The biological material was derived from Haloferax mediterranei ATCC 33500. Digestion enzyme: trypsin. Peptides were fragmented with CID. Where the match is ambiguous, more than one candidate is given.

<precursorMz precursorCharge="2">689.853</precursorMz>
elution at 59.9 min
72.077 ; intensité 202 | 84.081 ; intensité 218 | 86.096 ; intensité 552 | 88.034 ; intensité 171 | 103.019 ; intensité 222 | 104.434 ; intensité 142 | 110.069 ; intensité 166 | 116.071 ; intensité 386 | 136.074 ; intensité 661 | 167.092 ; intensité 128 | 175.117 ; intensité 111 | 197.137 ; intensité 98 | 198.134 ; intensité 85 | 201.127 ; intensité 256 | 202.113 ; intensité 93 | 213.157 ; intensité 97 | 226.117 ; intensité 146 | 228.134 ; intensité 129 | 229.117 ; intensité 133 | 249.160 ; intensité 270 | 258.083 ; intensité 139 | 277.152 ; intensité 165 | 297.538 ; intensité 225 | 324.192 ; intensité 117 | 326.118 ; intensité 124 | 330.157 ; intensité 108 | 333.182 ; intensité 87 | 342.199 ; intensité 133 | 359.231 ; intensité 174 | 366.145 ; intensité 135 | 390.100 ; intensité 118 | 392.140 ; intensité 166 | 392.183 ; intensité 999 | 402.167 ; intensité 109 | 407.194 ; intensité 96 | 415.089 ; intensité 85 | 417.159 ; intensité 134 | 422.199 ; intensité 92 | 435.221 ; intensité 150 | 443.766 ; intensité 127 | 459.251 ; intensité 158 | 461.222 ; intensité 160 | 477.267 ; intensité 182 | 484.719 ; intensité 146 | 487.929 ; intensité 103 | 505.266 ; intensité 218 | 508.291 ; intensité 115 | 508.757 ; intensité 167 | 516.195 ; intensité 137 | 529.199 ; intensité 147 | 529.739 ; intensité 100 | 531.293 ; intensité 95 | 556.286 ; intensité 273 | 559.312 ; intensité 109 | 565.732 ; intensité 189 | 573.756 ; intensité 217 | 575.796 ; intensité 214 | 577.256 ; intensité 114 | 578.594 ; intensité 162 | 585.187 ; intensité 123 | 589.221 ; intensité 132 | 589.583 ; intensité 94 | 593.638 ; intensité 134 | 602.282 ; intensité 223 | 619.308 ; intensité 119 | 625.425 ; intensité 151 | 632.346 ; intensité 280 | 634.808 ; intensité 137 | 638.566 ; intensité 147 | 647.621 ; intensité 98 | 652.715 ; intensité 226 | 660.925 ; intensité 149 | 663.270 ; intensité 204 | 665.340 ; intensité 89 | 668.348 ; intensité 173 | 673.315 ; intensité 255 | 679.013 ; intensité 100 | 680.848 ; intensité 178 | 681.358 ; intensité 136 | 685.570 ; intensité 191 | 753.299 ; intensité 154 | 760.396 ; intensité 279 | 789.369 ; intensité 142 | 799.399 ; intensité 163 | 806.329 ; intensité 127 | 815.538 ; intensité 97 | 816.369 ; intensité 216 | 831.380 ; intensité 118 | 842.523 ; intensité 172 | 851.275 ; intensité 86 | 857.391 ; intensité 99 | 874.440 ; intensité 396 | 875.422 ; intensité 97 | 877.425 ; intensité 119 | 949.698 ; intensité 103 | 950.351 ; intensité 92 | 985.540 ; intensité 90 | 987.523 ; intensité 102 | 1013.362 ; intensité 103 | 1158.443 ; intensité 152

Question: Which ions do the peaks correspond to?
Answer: imm. L/I (86.096), imm. Y (136.074), b2 (229.117), b3 (392.183), b4 (505.266), y5 (531.293), y11++ (575.796), b5-NH3 (602.282), b5 (619.308), b6-NH3 (673.315), precursor-H2O++ (680.848), y8 (760.396), b8-NH3 (831.380), y9 (874.440), y10 (987.523)

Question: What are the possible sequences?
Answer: IDYLNAGTGDLRA - near certain, 99%

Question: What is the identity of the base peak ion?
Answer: Peak m/z 392.183 -> b3: the first 3 residues (IDY), charge 1+.